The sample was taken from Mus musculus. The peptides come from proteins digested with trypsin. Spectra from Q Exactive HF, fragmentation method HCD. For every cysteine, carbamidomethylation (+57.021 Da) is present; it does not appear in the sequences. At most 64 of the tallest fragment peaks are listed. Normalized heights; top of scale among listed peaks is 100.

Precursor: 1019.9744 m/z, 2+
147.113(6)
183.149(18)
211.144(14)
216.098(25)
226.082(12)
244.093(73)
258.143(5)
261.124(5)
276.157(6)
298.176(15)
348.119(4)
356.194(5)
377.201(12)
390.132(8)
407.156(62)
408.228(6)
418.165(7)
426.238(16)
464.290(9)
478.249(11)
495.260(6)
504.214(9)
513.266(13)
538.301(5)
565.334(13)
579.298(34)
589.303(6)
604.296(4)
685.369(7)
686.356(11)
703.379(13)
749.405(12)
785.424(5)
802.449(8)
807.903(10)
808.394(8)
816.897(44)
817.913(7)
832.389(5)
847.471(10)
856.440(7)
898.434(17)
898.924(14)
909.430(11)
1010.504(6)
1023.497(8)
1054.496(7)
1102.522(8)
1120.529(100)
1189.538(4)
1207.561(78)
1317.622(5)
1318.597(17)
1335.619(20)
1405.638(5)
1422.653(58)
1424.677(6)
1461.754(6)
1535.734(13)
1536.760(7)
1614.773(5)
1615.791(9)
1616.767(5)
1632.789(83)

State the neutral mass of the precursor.
M = (m/z − 1.00728) × 2 = 2037.934 Da.

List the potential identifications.
1. NEYPLSQSPNCGITTTEK, probability 0.99

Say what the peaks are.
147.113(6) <y1>
183.149(18) <PL-CO internal>
211.144(14) <PL internal>
216.098(25) <a2>
226.082(12) <b2-H2O>
244.093(73) <b2>
258.143(5) <y2-H2O>
261.124(5) <YP internal>
276.157(6) <y2>
298.176(15) <PLS internal>
348.119(4) <n/a>
356.194(5) <n/a>
377.201(12) <y3>
390.132(8) <b3-NH3>
407.156(62) <b3>
408.228(6) <n/a>
418.165(7) <n/a>
426.238(16) <PLSQ internal>
464.290(9) <n/a>
478.249(11) <y4>
495.260(6) <n/a>
504.214(9) <b4>
513.266(13) <PLSQS internal>
538.301(5) <n/a>
565.334(13) <n/a>
579.298(34) <y5>
589.303(6) <n/a>
604.296(4) <n/a>
685.369(7) <n/a>
686.356(11) <n/a>
703.379(13) <n/a>
749.405(12) <y7>
785.424(5) <n/a>
802.449(8) <n/a>
807.903(10) <n/a>
808.394(8) <y15-NH3 2+>
816.897(44) <y15 2+>
817.913(7) <n/a>
832.389(5) <b7>
847.471(10) <n/a>
856.440(7) <n/a>
898.434(17) <y16 2+>
898.924(14) <n/a>
909.430(11) <y8>
1010.504(6) <n/a>
1023.497(8) <n/a>
1054.496(7) <n/a>
1102.522(8) <y10-H2O>
1120.529(100) <y10>
1189.538(4) <y11-H2O>
1207.561(78) <y11>
1317.622(5) <y12-H2O>
1318.597(17) <y12-NH3>
1335.619(20) <y12>
1405.638(5) <y13-NH3>
1422.653(58) <y13>
1424.677(6) <n/a>
1461.754(6) <n/a>
1535.734(13) <y14>
1536.760(7) <n/a>
1614.773(5) <y15-H2O>
1615.791(9) <n/a>
1616.767(5) <n/a>
1632.789(83) <y15>

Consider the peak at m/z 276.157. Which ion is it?
Peak at m/z 276.157, assigned y2: the last 2 residues (EK), charge 1+.